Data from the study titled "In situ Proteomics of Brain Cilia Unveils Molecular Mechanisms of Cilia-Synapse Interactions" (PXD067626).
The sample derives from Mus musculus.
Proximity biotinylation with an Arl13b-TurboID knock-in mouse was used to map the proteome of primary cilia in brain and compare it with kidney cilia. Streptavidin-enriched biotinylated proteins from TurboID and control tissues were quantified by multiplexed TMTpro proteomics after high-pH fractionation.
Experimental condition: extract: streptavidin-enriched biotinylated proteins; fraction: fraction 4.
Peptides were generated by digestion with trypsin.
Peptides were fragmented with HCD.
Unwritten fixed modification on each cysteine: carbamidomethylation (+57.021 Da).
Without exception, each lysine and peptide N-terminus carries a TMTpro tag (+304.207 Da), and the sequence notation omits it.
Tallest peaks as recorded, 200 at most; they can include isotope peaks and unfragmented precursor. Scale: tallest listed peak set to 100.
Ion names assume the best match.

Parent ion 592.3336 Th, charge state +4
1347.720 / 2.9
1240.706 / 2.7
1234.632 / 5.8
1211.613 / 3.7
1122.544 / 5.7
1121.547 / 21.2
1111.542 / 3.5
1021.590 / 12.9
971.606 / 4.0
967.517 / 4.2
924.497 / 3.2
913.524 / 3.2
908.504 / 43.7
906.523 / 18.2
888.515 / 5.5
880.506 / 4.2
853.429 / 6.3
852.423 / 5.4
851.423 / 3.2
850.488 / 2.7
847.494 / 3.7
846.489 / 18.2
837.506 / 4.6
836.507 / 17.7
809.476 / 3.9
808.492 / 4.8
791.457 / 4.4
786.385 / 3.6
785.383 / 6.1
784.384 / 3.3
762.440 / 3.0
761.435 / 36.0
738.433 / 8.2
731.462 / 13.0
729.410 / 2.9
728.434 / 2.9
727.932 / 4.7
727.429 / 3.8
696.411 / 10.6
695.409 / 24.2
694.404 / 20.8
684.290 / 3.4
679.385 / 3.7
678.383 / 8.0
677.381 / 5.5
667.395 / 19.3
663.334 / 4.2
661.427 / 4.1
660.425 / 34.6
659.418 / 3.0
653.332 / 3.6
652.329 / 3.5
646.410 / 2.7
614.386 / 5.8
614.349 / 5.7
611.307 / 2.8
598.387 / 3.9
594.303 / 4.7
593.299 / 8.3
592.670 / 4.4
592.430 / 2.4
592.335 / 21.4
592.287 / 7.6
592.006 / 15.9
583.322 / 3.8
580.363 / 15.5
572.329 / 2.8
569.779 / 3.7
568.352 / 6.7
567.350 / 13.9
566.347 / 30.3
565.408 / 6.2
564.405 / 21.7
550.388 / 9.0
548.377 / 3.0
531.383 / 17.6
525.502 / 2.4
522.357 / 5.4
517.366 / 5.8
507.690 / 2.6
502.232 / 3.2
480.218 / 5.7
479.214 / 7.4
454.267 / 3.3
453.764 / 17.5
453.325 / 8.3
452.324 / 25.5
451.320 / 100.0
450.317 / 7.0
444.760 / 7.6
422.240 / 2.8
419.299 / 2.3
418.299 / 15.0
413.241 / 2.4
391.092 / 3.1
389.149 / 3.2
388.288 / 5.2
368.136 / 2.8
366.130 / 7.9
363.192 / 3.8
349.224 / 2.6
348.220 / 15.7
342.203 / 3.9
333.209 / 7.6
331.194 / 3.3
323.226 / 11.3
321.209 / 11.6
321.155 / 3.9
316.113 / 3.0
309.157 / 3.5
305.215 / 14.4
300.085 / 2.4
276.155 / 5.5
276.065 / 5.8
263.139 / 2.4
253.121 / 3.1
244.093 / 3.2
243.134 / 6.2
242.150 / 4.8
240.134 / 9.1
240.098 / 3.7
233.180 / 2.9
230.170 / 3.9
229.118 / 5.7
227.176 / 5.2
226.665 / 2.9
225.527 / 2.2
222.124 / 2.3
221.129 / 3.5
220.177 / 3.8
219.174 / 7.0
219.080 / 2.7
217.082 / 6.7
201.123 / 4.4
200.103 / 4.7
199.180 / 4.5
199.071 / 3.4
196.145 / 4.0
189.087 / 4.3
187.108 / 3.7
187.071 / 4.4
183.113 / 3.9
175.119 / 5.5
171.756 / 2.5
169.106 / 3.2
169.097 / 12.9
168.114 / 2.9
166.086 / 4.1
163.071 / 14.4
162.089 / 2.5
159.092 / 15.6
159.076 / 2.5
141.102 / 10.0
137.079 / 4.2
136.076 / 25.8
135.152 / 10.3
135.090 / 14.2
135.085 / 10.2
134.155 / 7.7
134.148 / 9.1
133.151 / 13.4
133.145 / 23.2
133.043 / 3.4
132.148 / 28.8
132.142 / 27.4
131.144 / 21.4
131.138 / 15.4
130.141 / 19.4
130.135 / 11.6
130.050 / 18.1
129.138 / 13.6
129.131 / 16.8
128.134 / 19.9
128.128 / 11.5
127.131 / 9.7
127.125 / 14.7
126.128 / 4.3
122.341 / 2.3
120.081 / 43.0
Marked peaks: 126.128 reporter, 127.125 reporter, 127.131 reporter, 128.128 reporter, 128.134 reporter, 129.131 reporter, 129.138 reporter, 130.135 reporter, 130.141 reporter, 131.138 reporter, 131.144 reporter, 132.142 reporter, 132.148 reporter, 133.043 immonium C(cam), 133.145 reporter, 133.151 reporter, 134.148 reporter, 134.155 reporter, 135.152 reporter, 240.134 int(PAA), 305.215 intact tag, 316.113 int(EAD), 342.203 int(DIL), 389.149 int(CDI), 391.092 int(DCD), 418.299 b1, 419.299 b1+i, 444.760 y6-H2O²⁺, 451.320 y1, 452.324 y1+i, 453.325 y1+2i, 453.764 y6²⁺, 454.267 y6²⁺+i, 502.232 int(CDIL), 531.383 b2, 580.363 y2, 592.335 p⁴⁺, 614.386 y9-H2O²⁺, 660.425 b3, 661.427 b3+i, 667.395 y3, 731.462 b4, 738.433 y4, 791.457 y5-H2O, 809.476 y5, 846.489 b5, 847.494 b5+i, 888.515 y6-H2O, 906.523 y6, 1121.547 b7, 1122.544 b7+i, 1234.632 b8, 1347.720 b9
Best hit: ILEADCDILIPAASEK (confident)
Matched intensity: 45%
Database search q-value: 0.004
Protein match: Glutamate dehydrogenase 1, mitochondrial (Glud1, P26443)
Protein positions: 371-386
Observed mass: 2365.305 Da
Specificity: one end was not made by the enzyme
Order not shown by the fragments: C6-D7